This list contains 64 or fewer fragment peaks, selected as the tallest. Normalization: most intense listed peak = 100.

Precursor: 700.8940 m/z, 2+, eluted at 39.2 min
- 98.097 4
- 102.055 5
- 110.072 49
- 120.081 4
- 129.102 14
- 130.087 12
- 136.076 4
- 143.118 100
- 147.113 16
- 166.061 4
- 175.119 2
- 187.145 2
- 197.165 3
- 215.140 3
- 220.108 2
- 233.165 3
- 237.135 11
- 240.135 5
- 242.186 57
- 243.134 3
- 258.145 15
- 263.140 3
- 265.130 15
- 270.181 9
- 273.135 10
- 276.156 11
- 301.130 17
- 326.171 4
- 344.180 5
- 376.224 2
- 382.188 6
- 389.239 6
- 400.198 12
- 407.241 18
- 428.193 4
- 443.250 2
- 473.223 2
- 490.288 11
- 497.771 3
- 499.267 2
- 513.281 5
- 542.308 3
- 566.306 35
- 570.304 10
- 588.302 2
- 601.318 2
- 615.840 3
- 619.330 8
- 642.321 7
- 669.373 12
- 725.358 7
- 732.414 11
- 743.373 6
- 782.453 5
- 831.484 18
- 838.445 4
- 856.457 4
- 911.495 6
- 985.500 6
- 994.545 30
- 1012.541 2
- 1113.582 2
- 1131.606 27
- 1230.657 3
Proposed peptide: (+57.02)-IVHYVIETLEK [fair, 80%] / none of these [speculative, 20%]
Matched peaks:
102.055: immonium E
110.072: immonium H
129.102: y1-H2O
130.087: y1-NH3
136.076: immonium Y
143.118: a1
147.113: y1
187.145: int(TL-CO)
215.140: int(TL)
237.135: int(VH)
242.186: a2
243.134: int(IE)
258.145: y2-H2O
263.140: int(YV)
270.181: b2
273.135: int(HY-CO)
276.156: y2
301.130: int(HY)
326.171: int(IET-H2O)
344.180: int(IET)
376.224: int(YVI)
389.239: y3
400.198: int(VHY)
407.241: b3
443.250: int(VIET)
473.223: int(ETLE)
490.288: y4
499.267: int(VHYV)
513.281: int(HYVI)
542.308: a4
566.306: y9^2+
570.304: b4
601.318: y5-H2O
615.840: y10^2+
619.330: y5
669.373: b5
732.414: y6
782.453: b6
831.484: y7
911.495: b7
994.545: y8
1012.541: b8
1131.606: y9

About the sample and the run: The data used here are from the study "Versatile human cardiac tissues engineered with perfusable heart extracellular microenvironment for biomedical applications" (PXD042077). The sample analysed here came from Sus scrofa domesticus. Recorded for this sample: material: decellularized heart extracellular matrix hydrogel. Enzymatic digestion was performed using trypsin. Peptides were fragmented with HCD and the spectra were recorded on Q Exactive HF.